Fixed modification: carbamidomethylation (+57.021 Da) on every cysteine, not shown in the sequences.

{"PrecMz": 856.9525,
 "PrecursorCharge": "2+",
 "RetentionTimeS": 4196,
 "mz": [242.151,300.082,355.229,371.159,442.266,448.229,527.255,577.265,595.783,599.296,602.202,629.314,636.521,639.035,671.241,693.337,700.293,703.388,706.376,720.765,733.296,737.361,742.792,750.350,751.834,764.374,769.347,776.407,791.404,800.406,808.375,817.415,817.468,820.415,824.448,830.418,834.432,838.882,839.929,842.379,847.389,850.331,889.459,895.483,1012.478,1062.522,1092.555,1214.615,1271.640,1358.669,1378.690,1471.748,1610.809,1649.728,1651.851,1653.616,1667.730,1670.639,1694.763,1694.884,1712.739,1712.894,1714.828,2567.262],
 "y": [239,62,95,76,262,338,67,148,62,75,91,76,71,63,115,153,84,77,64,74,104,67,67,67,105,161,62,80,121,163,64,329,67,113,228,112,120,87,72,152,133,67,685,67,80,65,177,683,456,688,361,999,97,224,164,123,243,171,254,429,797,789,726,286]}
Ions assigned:
y3: 448.229
y7: 889.459
y10: 1214.615
y11: 1271.640
y12: 1358.669
y13: 1471.748
y14^2: 800.406
b2: 242.151
b3: 355.229
b4: 442.266
b8: 824.448
b9: 895.483
y10-NH3^2: 599.296
y14-H2O^2: 791.404
precursor: 1712.894
Plausible peptides:
- LQLSGPEVAQIELCR, 0.99
Monoisotopic mass: 1711.8927 Da; Share of listed intensity explained: 44%

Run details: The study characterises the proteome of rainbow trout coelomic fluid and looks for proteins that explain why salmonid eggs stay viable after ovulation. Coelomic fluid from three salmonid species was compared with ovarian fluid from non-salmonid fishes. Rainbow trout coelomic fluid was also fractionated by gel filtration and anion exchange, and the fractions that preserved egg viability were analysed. The protein sample was treated with trypsin for digestion. Instrument: timsTOF Pro.